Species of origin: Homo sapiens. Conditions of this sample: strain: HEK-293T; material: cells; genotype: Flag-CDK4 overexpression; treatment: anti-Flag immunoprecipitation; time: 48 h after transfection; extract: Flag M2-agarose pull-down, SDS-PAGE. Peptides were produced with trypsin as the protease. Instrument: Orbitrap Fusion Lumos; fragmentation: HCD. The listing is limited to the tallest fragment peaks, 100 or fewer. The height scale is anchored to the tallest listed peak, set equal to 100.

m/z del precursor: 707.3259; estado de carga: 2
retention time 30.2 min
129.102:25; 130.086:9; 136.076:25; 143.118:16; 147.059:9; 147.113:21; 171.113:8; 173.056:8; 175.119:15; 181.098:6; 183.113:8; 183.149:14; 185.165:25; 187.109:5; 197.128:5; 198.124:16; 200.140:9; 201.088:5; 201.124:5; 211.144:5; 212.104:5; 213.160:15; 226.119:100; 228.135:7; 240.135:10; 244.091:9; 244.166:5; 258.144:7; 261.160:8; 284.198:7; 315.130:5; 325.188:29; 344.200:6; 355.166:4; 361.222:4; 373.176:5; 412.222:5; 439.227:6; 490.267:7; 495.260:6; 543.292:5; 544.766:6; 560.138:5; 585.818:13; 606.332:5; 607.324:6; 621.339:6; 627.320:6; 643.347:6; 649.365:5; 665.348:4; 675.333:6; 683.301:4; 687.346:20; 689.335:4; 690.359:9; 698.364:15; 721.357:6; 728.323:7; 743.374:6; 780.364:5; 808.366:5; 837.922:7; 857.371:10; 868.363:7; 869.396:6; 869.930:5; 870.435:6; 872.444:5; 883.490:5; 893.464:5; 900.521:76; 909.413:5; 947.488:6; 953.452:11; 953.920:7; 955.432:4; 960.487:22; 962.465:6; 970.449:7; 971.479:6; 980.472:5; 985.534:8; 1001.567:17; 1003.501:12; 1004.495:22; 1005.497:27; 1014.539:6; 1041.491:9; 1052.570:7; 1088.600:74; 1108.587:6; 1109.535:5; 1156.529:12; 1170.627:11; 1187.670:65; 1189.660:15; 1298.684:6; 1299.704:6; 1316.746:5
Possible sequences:
#1 EKDAIEC[Propionamide]FMTR [outside chance, 35%]
#2 none of these [favoured, 65%]
Observed mass: 1412.637 Da
Assignments:
| m/z | ion |
|---|---|
| 175.119 | y(1) |
| 240.135 | b(2)-H2O |
| 258.144 | b(2) |
| 355.166 | b(3)-H2O |
| 373.176 | b(3) |
| 728.323 | y(5) |
| 857.371 | y(6) |
| 970.449 | y(7) |
| 1041.491 | y(8) |
| 1156.529 | y(9) |